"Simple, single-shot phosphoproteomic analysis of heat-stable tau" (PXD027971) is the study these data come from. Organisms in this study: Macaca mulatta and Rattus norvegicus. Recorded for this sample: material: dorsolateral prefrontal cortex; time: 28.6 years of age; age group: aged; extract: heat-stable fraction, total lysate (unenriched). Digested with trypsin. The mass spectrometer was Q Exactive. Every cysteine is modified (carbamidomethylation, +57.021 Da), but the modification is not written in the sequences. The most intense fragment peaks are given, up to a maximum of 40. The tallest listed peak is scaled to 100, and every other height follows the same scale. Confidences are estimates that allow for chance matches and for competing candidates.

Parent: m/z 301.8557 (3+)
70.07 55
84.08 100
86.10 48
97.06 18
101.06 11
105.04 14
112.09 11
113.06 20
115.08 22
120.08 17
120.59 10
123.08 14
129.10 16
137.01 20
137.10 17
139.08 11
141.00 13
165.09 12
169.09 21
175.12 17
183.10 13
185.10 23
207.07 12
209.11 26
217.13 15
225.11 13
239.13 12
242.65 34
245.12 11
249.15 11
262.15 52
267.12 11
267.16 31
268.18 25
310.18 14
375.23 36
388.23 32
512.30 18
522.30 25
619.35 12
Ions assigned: 70.07 imm(P) | 84.08 imm(K-NH3) | 86.10 imm(L/I) | 112.09 imm(R-NH3) | 120.08 imm(F) | 175.12 y1 | 245.12 y2-NH3 | 262.15 y2 | 268.18 b2-NH3 | 310.18 y5²⁺ | 375.23 y3 | 388.23 y6²⁺ | 512.30 b4-NH3 | 522.30 y4 | 619.35 y5
Candidates:
1) KRPFLSR 0.99
Modifications: none | Chemical formula: C41H70N14O9 | Theoretical neutral mass: 902.5450 Da | Mass error: +0.3 ppm | Explained intensity: 53% | Backbone bonds with an ion: 6 of 6 | Observed mass: 902.545 Da | Residues whose order the peaks leave open: none